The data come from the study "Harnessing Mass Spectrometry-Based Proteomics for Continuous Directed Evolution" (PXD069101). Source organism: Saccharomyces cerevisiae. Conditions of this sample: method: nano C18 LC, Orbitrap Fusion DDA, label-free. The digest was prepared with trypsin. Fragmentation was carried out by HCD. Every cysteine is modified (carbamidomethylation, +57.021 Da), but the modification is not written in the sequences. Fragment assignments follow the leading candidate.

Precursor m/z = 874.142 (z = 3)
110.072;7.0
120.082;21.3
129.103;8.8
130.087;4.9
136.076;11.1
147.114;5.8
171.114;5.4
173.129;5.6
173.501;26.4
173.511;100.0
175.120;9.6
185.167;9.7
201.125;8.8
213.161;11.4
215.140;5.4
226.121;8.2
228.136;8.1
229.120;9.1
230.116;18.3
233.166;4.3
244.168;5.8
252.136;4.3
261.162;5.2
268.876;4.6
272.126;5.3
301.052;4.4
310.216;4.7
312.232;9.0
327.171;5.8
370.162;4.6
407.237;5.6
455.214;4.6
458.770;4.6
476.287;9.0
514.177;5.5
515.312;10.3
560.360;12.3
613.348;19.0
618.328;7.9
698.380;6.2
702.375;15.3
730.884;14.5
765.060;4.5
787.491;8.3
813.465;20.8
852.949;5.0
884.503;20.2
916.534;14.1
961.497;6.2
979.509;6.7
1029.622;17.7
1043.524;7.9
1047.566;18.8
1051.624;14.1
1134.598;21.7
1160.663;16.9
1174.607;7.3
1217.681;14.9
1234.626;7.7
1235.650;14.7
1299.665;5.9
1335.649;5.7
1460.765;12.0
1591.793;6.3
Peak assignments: 1134.598 [y10], 813.465 [y7], 884.503 [y8], 613.348 [y5], 1047.566 [y9], 1029.622 [b9], 1160.663 [b10], 702.375 [y13(2+)], 1217.681 [b11], 1235.650 [y11], 730.884 [y14(2+)], 916.534 [b8], 560.360 [b5], 1460.765 [y14], 213.161 [IV internal], 136.076 [immonium Y], 515.312 [b9(2+)], 185.167 [IV-CO internal], 175.120 [y1], 476.287 [y4], 201.125 [SI internal], 787.491 [b7], 226.121 [GPA internal], 228.136 [VQ internal], 618.328 [y11(2+)], 110.072 [immonium H], 1591.793 [y15], 327.171 [GPAT internal], 407.237 [y7(2+)], 173.129 [SI-CO internal], 215.140 [LT internal], 852.949 [y16(2+)], 310.216 [b3], 458.770 [b8(2+)]
Peptide call: VPIHIVQELMGPATSYASIHSLTR
How sure: 99%
Modifications: none | Chemical formula: C117H190N32O34S | Share of listed intensity explained: 54% | Bond coverage: 15 of 23 | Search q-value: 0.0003 | Species: Saccharomyces cerevisiae | Precursor neutral mass: 2619.404 Da | Order not shown by the fragments: V1-I3, H4-I5, V6-Q7, P12-A13, S18-I19, S21-T23